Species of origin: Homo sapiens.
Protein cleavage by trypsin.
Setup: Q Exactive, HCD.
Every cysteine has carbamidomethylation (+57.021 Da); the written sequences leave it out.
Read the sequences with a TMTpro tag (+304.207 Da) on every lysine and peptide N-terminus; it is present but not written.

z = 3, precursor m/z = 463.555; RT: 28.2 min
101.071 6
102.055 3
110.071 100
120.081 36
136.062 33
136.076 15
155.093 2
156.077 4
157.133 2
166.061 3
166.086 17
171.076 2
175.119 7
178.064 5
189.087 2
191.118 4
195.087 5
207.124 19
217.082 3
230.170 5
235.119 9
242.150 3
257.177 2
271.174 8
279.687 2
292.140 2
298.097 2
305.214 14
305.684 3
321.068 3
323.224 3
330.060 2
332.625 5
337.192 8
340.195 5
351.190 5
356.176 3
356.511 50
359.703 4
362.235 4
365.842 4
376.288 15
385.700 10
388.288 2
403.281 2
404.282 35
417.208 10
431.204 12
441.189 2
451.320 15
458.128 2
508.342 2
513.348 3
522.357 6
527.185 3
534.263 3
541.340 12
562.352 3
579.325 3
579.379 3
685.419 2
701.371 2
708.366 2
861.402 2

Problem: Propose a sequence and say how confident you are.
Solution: VHCCPHGAF
Posterior probability: 95%

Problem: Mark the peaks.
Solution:
immonium H: 110.071
immonium F: 120.081
b(1): 404.282
internal PH-28: 207.124
y(1): 166.086
a(1): 376.288
intact tag: 305.214
y(4): 431.204
b(2): 541.340
internal PH: 235.119
b(2)^2: 271.174
b(3)^2: 351.190
internal HG: 195.087
a(2): 513.348
internal CC: 321.068
b(3): 701.371
b(4): 861.402
internal PHG: 292.140
internal HCC: 458.128
internal HC: 298.097